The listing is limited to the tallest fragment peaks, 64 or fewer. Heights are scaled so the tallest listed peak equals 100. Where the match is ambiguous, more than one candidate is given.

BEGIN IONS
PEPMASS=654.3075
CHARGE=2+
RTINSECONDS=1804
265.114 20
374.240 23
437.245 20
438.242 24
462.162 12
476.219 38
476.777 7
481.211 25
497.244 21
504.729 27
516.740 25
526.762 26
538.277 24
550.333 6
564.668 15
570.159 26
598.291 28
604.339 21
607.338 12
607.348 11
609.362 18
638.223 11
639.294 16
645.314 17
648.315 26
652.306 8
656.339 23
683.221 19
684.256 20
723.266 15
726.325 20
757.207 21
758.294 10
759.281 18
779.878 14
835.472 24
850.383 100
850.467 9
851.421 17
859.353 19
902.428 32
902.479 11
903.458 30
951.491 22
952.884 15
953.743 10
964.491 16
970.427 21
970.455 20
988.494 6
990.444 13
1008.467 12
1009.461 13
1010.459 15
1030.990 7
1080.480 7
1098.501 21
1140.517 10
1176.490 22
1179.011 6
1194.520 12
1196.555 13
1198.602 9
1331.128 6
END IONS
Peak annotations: 437.25 (y3+ +VYR); 550.33 (y4+ +I); 607.35 (y5+ +G); 850.38 (y6+ +Y(ph)); 476.22 (y7++ +T); 1008.47 (y8+ +G); 504.73 (y8++); 1194.52 (y10+ +GE); 970.43 (b9+); 990.44 (y8-H2O+); 1176.49 (y10-H2O+)
ID: IGEGTY(ph)GIVYR
Certainty: secure
Elemental formula: C56H87N14O20P
Explained intensity: 24%
Backbone bonds with an ion: 8 of 10
Protein match: Cyclin-dependent kinase 10 (CDK10, Q15131)
Protein positions: 45-55
Organism: Homo sapiens
Precursor neutral mass: 1306.600 Da
Order taken from the database: G2-E3, Y10-R11

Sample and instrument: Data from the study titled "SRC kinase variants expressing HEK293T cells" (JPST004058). Sample origin: Homo sapiens. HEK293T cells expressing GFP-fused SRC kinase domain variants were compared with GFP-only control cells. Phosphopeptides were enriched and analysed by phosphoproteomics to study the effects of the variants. Cleavage enzyme: trypsin.